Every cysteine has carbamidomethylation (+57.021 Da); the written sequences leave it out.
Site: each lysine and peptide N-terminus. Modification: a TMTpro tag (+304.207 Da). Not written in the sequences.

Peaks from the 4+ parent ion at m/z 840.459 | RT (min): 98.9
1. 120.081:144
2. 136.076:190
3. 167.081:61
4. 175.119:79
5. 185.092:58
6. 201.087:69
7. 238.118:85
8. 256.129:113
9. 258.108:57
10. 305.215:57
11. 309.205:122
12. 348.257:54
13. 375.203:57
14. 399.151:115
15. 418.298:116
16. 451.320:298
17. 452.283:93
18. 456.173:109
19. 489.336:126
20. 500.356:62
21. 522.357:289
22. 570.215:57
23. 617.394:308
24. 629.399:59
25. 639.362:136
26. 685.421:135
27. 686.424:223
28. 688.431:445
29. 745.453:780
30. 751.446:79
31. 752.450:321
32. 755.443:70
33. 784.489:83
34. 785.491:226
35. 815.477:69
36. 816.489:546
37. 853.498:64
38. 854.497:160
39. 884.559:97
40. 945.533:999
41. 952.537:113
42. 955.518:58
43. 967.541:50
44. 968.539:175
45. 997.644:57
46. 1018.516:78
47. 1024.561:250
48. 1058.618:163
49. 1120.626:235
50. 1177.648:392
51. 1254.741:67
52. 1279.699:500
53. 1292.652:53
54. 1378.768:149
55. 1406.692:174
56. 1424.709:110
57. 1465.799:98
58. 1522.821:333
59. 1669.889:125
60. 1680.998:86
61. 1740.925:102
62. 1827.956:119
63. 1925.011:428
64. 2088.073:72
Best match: LAQAGAEILTYPSAFGSVTGPAHWEVLLR
Match confidence: very high, 99%
Mods: only the fixed ones; Formula: C149[13C]7H241N37[15N]2O43; Calculated mass: 3357.8046 Da; Organism: Rattus norvegicus; Measured neutral mass: 3357.807 Da
Assigned peaks: 120.081 imm F; 136.076 imm Y; 167.081 internal-PS-H2O; 175.119 y1; 185.092 internal-PS; 201.087 internal-AE; 238.118 internal-PSA-H2O; 256.129 internal-PSA; 258.108 internal-GAE; 305.215 intact tag; 418.298 b1; 489.336 b2; 500.356 y4; 617.394 b3; 629.399 y5; 688.431 b4; 745.453 b5; 815.477 y6; 816.489 b6; 945.533 b7; 952.537 y7; 1058.618 b8; 1120.626 y9; 1177.648 y10; 1254.741 b10-H2O

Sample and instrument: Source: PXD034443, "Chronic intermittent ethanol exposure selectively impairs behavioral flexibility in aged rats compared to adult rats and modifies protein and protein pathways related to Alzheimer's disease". The sample material stems from Rattus norvegicus. The protease here was trypsin. Analysis was carried out on Q Exactive HF.